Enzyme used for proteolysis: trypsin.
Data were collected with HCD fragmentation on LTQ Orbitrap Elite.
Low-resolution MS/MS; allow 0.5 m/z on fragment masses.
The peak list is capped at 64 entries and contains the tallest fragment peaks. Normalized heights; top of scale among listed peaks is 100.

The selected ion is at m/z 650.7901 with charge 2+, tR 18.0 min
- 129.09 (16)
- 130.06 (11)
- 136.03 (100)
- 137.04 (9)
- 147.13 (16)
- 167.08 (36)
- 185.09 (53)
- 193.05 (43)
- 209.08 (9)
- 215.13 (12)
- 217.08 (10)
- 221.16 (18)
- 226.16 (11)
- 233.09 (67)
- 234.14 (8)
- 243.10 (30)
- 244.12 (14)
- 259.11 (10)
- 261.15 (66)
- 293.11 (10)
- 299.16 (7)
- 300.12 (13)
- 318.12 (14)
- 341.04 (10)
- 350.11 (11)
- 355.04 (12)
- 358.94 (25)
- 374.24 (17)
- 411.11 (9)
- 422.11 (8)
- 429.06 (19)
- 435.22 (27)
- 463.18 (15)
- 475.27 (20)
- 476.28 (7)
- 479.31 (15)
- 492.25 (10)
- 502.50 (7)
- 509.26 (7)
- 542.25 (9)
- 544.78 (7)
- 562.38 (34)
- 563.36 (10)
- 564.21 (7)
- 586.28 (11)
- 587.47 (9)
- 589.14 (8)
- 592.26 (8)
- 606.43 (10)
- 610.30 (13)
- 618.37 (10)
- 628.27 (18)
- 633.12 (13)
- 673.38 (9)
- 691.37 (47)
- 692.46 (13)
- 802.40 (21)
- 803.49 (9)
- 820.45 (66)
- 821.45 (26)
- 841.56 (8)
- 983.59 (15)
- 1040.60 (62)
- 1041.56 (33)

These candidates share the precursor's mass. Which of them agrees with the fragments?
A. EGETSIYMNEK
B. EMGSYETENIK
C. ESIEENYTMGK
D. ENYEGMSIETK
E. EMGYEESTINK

Choice E, EMGYEESTINK. b and y ions matched to peaks: 2 for A, 9 for B, 5 for C, 4 for D and 14 for E.

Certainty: 99%
Peak annotations: y1-18 = 129.09, imm Y = 136.03, y1 = 147.13, a2 = 233.09, b2-18 = 243.10, y2 or b2 = 261.15, b3-18 = 300.12, b3 = 318.12, y3 = 374.24, b4-18 = 463.18, y4 = 475.27, y4 M+1 = 476.28, y8^2 = 492.25, y5 = 562.38, y5 M+1 = 563.36, y10^2 = 586.28, b5-18 = 592.26, b5 = 610.30, y6-18 = 673.38, y6 = 691.37, y6 M+1 = 692.46, y7-18 = 802.40, y7-18 M+1 = 803.49, y7 = 820.45, y7 M+1 = 821.45, y8 = 983.59, y9 = 1040.60, y9 M+1 = 1041.56